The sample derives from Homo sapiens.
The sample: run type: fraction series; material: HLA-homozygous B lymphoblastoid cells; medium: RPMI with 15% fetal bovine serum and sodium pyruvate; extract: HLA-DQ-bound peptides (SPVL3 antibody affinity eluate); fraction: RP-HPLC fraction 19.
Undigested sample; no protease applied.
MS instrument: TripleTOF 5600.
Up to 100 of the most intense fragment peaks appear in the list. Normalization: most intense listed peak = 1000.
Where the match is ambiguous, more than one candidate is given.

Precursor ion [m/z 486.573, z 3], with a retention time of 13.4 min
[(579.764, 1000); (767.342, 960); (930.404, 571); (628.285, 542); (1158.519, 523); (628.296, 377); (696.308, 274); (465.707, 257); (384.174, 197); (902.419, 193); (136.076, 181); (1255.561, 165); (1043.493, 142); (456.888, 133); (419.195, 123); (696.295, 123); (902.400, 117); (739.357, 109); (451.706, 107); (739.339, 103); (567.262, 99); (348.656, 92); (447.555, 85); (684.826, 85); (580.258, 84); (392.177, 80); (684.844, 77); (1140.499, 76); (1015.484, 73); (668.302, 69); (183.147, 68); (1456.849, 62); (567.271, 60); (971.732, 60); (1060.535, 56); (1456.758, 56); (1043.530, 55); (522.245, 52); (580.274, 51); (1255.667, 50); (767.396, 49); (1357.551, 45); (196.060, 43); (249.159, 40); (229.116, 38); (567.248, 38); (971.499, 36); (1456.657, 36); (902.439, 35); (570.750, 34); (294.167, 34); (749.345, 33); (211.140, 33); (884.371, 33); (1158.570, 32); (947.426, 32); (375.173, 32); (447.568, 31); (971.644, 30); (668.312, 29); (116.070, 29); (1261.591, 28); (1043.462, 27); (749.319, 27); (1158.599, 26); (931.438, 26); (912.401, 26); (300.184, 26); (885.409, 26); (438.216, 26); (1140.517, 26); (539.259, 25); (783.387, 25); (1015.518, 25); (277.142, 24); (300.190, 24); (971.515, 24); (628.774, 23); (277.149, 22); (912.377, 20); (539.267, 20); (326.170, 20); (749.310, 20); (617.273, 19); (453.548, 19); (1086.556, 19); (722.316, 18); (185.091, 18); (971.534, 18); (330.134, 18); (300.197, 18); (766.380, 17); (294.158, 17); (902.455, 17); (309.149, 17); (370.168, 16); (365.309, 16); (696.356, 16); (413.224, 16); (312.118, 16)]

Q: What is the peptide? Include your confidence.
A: RHGSEEAYIDPIA - 99%

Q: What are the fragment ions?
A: 300.190 y_3 +PIA; 294.167 b_2 +RH; 438.216 b_4 +GS; 567.262 b_5 +E; 696.308 b_6 +E; 348.656 b_6^2+; 767.342 b_7 +A; 384.174 b_7^2+; 930.404 b_8 +Y; 465.707 b_8^2+; 1043.493 b_9 +I; 522.245 b_9^2+; 1158.519 b_10 +D; 579.764 b_10^2+; 1255.561 b_11 +P; 628.285 b_11^2+; 684.826 b_12^2+ +I; 277.142 b_2-NH3; 749.345 b_7-H2O; 375.173 b_7-H2O^2+; 912.401 b_8-H2O; 1140.499 b_10-H2O; 570.750 b_10-H2O^2+; 539.267 a_5; 668.312 a_6; 229.116 ID internal; 326.170 IDP internal; 136.076 imm Y